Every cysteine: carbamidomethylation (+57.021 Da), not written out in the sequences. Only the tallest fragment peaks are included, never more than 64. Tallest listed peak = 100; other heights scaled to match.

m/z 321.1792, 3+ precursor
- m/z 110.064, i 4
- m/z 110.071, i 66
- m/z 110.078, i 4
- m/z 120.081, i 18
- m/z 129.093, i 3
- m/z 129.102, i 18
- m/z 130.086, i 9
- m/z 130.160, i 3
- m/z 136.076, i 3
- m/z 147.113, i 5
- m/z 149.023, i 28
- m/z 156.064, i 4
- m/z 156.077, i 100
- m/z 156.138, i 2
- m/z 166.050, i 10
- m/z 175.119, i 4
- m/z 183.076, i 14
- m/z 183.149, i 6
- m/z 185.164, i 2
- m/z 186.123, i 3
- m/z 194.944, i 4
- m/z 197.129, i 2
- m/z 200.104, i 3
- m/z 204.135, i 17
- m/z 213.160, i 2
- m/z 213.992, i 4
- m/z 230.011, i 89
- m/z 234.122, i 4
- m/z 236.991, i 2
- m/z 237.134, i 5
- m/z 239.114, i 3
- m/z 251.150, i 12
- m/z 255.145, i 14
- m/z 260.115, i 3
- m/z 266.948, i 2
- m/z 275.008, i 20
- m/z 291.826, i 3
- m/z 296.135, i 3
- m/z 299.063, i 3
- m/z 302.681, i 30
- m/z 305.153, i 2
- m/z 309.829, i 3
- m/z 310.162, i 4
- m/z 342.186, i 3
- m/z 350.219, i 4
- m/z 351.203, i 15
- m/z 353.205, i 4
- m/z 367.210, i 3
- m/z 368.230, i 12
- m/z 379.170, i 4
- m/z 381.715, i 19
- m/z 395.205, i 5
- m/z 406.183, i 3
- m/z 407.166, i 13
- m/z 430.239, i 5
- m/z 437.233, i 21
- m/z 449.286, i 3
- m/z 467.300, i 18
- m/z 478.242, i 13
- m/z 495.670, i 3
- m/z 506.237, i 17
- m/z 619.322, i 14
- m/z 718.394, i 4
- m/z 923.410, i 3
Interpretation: AQGTHVLVH 99%
Modified residues: none; Formula: C42H68N14O12; Theoretical neutral mass: 960.5141 Da; Cleavages seen: 7 of 8; Protein: Protein phosphatase Slingshot homolog 3 (SSH3, Q8TE77); Residues: 404-412; Species: Homo sapiens; Measured neutral mass: 960.516 Da
Fragment ions: 110.071 [imm. H], 156.077 [y1+], 183.076 [b2-NH3+], 185.164 [internal VL-CO], 200.104 [b2+], 213.160 [internal VL], 237.134 [y2-H2O+], 239.114 [b3-H2O+], 255.145 [y2+], 296.135 [internal GTH], 302.681 [y5++], 350.219 [y3-H2O+], 353.205 [y6++], 368.230 [y3+], 381.715 [y7++], 395.205 [internal GTHV], 437.233 [y8-NH3++], 449.286 [y4-H2O+], 467.300 [y4+]

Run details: The sample was prepared from Homo sapiens. MS2 fragmentation method: HCD.